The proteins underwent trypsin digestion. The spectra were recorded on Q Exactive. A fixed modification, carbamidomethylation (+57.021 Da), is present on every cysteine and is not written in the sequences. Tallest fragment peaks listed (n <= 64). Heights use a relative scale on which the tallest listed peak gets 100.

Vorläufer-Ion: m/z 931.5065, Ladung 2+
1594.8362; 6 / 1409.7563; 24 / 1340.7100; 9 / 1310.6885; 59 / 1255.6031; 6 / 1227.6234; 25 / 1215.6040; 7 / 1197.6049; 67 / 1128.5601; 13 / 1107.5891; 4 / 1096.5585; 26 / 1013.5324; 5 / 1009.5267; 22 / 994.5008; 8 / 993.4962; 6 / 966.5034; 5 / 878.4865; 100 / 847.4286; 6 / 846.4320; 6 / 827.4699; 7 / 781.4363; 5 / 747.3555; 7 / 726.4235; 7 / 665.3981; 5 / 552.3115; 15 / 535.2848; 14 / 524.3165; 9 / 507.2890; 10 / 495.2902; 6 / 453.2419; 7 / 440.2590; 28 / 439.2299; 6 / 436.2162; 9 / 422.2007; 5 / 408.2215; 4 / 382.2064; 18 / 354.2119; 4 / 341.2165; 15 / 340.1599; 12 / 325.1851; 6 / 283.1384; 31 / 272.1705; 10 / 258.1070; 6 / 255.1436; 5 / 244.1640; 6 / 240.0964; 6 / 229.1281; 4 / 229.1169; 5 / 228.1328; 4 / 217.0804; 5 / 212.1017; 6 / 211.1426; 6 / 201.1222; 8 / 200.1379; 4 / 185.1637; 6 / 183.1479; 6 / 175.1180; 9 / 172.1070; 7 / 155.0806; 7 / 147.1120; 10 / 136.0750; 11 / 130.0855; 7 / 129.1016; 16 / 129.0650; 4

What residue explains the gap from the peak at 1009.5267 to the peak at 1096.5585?
Delta = 87.0318; match: serine (S) (residue mass 87.0320).

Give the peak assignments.
  878.4865 y8
  1197.6049 y11
  1310.6885 y12
  283.1384 int. PGQ
  440.2590 y4
  1096.5585 y10
  1409.7563 y13
  1009.5267 y9
  382.2064 int. PGQV
  341.2165 int. QVI
  552.3115 b6
  535.2848 b6-NH3
  340.1599 int. GPGQ
  272.1705 y2
  436.2162 b5-NH3
  175.1180 y1
  524.3165 a6
  155.0806 int. GP
  453.2419 b5
  212.1017 int. GPG
  183.1479 int. IP-CO
  211.1426 int. IP
  1594.8362 y15
  495.2902 int. PGQVI
  325.1851 b4
  665.3981 b7
  966.5034 b10-H2O
  781.4363 y7
  255.1436 y2-NH3
  228.1328 int. QV
  200.1379 int. QV-CO

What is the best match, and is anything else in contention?
LGPGQVITSMPPMIPAPR (very high, 99%)
Apparently also in the isolation window: AFTGFIVDADTPGIQVGR (2+, m/z 932.48): y7 726.4235, y8 827.4699, y10 1013.5324, y11 1128.5601, y12 1227.6234, y13 1340.7100